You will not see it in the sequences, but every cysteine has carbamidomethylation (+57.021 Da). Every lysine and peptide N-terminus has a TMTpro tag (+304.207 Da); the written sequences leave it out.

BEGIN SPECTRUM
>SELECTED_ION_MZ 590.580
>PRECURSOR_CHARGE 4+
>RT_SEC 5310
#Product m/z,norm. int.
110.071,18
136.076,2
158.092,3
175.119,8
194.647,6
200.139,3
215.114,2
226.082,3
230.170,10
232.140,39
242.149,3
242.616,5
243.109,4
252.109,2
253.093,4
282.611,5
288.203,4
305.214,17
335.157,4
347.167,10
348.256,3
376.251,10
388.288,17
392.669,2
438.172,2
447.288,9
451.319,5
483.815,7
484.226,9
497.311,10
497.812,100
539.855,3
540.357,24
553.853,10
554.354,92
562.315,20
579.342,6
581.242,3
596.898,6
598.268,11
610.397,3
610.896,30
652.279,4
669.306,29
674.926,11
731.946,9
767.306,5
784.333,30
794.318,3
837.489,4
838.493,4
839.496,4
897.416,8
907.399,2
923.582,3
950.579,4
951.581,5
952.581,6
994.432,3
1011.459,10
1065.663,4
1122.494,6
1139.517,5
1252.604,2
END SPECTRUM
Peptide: AADKLIQNLDANHDGR 0.99
Molecular formula: C88[13C]14H169N27[15N]4O32
Calculated monoisotopic mass: 2358.2901 Da
Intensity explained: 77%
Cleavages seen: 15 of 15
Peak identities: 175.119 = y1 +R, 232.140 = y2 +G, 347.167 = y3 +D, 484.226 = y4 +H, 242.616 = y4^2+, 598.268 = y5 +N, 669.306 = y6 +A, 335.157 = y6^2+, 784.333 = y7 +D, 392.669 = y7^2+, 897.416 = y8 +L, 1011.459 = y9 +N, 1139.517 = y10 +Q, 1252.604 = y11 +I, 376.251 = b1 +A, 447.288 = b2 +A, 562.315 = b3 +D, 497.812 = b4^2+ +K, 554.354 = b5^2+ +L, 610.896 = b6^2+ +I, 674.926 = b7^2+ +Q, 731.946 = b8^2+ +N, 158.092 = y1-17, 215.114 = y2-17, 581.242 = y5-17, 652.279 = y6-17, 767.306 = y7-17, 994.432 = y9-17, 1122.494 = y10-17, 837.489 = b10-17^2+, 348.256 = a1, 242.149 = int(IQ), 243.109 = int(QN), 252.109 = int(NH), 253.093 = int(HD), 438.172 = int(DANH), 110.071 = immonium H, 305.214 = whole tag

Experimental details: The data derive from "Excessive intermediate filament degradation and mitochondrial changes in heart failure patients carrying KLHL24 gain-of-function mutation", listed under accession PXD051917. The material is from Homo sapiens. The protein sample was treated with trypsin for digestion. Run on Orbitrap Exploris 480, fragmented with HCD.